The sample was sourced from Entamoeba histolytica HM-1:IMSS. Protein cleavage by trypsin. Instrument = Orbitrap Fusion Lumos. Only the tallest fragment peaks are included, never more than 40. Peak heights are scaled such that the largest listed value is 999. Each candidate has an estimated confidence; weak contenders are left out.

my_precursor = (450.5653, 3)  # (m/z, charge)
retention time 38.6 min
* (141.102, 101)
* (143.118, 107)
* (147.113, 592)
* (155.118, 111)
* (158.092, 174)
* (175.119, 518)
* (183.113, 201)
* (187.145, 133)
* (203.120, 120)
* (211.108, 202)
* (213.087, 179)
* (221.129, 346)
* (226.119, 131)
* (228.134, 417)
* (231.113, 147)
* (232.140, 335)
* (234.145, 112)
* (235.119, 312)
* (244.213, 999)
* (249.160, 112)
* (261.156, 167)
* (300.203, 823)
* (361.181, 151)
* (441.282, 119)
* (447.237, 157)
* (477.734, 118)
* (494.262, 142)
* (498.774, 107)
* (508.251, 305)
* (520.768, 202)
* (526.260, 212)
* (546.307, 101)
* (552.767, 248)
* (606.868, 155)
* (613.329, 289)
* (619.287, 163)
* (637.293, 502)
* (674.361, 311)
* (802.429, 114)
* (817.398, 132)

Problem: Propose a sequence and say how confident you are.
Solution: LNAPHHWM[Oxidation]LSK
Certainty: 99%
Alternatives: n/a

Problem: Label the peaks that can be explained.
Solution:
- 147.113: y1
- 211.108: b2-NH3
- 228.134: b2
- 234.145: y2
- 477.734: y7(2+)
- 494.262: y4
- 526.260: y8(2+)
- 817.398: y6

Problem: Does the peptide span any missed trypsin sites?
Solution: Zero missed sites.

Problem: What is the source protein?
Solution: 40S ribosomal protein S4, putative (EHI_003940, C4LYF4), residues 12 to 22; the same sequence is also encoded elsewhere (other genes: 1).

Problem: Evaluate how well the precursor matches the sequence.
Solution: With a calculated m/z of 450.5643, the error comes to +2.3 ppm.